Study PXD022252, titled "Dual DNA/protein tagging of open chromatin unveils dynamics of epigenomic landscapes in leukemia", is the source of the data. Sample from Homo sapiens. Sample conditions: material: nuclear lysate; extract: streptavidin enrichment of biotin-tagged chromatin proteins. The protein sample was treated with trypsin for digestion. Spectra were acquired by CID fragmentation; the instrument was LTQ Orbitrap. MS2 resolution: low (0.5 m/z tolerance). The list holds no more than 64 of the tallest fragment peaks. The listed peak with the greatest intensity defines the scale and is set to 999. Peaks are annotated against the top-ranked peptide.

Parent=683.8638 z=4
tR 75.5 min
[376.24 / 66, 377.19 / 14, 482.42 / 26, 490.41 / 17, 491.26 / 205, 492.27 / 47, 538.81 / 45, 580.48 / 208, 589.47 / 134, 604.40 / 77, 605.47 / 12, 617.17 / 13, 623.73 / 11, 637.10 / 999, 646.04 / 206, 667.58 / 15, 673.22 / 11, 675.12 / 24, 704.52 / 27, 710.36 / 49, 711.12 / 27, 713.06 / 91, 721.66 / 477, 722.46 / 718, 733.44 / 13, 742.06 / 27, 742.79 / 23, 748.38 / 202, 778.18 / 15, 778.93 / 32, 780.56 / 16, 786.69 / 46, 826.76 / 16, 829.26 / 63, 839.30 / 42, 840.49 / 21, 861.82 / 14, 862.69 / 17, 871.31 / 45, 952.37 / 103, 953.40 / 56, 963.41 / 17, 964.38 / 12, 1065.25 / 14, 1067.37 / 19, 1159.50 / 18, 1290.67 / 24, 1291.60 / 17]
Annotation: [(376.24, "y1"), (491.26, "y2"), (604.40, "y3"), (721.66, "y13++"), (829.26, "y15++"), (748.38, "b4"), (589.47, "b9++"), (1290.67, "b10"), (646.04, "b10++"), (713.06, "y13-H2O++"), (580.48, "b9-H2O++"), (492.27, "y2 iso1"), (605.47, "y3 iso1"), (1291.60, "b10 iso1")]
Rank 1: [TMT6plex]-FELESGALTLPGGPAASGDELDK[TMT6plex], 99%
Modified residues: a TMT 6/10/11-plex tag on the N-terminus and a TMT 6/10/11-plex tag on K23
Formula: C115[13C]8H196N26[15N]2O41
Monoisotopic mass: 2731.4322 Da
Error: -2.2 ppm
Intensity explained: 42%
Bond coverage: 7 of 22
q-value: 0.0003
From protein: Histone-lysine N-methyltransferase 2D (KMT2D, O14686)
Observed mass: 2731.426 Da
Order taken from the database: F1-E4, S5-L8, P11-E20